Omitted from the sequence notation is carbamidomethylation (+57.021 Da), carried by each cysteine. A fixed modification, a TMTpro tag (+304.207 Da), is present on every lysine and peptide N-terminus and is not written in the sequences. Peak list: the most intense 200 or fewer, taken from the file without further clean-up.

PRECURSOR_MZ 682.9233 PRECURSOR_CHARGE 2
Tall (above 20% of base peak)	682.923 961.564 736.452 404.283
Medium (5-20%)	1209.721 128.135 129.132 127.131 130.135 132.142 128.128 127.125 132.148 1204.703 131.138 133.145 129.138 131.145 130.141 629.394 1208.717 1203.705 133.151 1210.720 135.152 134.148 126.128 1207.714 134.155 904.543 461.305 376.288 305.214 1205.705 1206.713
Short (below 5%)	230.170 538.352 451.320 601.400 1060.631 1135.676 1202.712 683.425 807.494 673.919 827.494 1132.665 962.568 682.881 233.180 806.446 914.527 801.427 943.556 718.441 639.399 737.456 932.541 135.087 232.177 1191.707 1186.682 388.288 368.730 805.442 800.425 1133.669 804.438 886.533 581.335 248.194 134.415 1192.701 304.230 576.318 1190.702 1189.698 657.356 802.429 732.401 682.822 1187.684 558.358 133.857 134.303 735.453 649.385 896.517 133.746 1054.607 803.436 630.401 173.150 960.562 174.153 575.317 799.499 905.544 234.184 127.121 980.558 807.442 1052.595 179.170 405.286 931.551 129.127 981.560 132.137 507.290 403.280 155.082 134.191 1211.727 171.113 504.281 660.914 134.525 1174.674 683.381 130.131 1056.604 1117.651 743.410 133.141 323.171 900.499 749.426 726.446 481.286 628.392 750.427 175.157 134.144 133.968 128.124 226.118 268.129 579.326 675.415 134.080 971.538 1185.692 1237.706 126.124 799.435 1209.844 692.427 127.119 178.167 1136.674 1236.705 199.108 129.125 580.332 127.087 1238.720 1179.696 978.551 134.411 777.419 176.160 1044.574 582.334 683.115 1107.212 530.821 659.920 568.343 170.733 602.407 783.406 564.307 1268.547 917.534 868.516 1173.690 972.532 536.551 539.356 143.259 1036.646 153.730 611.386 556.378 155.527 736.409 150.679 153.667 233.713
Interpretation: VGPAPTSK (99%)
Chemical formula: C49[13C]14H107N11[15N]4O17
Calculated monoisotopic mass: 1363.8320 Da
Bond coverage: 7 of 7
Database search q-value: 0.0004
Order not shown by the fragments: none
Peak assignments:
y1+ +K: 451.320
y2+ +S: 538.352
y3+ +T: 639.399
y4+ +P: 736.452
y4++: 368.730
y5+ +A: 807.494
y6+ +P: 904.543
y7+ +G: 961.564
y7++: 481.286
b1+ +V: 404.283
b2+ +G: 461.305
b3+ +P: 558.358
b4+ +A: 629.394
b5+ +P: 726.446
b6+ +T: 827.494
b7+ +S: 914.527
y4-H2O+: 718.441
y6-H2O+: 886.533
y7-H2O+: 943.556
b4-H2O+: 611.386
b7-H2O+: 896.517
a1+: 376.288
a4+: 601.400
a6+: 799.499
precursor-H2O++: 673.919
precursor++: 682.923
int. GP-CO: 127.087
int. GP: 155.082
int. PT-CO: 171.113
int. PT: 199.108
int. GPA: 226.118
int. GPAP: 323.171
whole tag: 305.214
reporter ion: 126.124
reporter ion: 126.128
reporter ion: 127.119
reporter ion: 127.121
reporter ion: 127.125
reporter ion: 127.131
reporter ion: 128.124
reporter ion: 128.128
reporter ion: 128.135
reporter ion: 129.125
reporter ion: 129.127
reporter ion: 129.132
reporter ion: 129.138
reporter ion: 130.131
reporter ion: 130.135
reporter ion: 130.141
reporter ion: 131.138
reporter ion: 131.145
reporter ion: 132.137
reporter ion: 132.142
reporter ion: 132.148
reporter ion: 133.141
reporter ion: 133.145
reporter ion: 133.151
reporter ion: 134.144
reporter ion: 134.148
reporter ion: 134.155
reporter ion: 135.152
b1+ isotope: 405.286
y2+ isotope: 539.356
a4+ isotope: 602.407
b4+ isotope: 630.401
precursor++ isotope: 683.425
y4+ isotope: 737.456
y6+ isotope: 905.544
y7+ isotope: 962.568

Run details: Taxonomy: Mus musculus. Sample conditions: extract: streptavidin-enriched biotinylated proteins; fraction: fraction 8. Proteolytic enzyme: trypsin. The fragmentation method was HCD.